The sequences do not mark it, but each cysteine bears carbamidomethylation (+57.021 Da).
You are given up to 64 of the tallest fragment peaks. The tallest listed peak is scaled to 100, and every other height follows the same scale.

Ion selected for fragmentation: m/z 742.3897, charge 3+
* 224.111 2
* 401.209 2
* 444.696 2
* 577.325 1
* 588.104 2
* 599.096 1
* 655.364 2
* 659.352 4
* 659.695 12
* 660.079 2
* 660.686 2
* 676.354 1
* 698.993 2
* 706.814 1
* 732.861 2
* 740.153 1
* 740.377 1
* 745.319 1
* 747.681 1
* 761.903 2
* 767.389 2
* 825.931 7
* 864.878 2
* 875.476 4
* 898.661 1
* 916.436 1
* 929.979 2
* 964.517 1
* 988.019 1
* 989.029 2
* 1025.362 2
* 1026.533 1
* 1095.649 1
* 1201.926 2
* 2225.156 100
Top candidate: SYPKVEPDSQIVVPERPER [high]
Elemental formula: C98H157N27O32
Bond coverage: 5 of 18
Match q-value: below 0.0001
Protein: Polysaccharide export protein (Fjoh_0353, A5FN31)
Position in protein: 785-803
Peak annotations: y3 (401.209), y11^2 (655.364), b14-NH3^2 (761.903), y14^2 (825.931), y15^2 (875.476), b8 (916.436), y8-NH3 (964.517), y17^2 (988.019), parent (2225.156)

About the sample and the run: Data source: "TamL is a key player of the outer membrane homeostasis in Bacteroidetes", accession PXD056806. The sample derives from Flavobacterium johnsoniae. Recorded for this sample: medium: CYE medium. Proteolysis: trypsin. These spectra were measured on timsTOF Pro.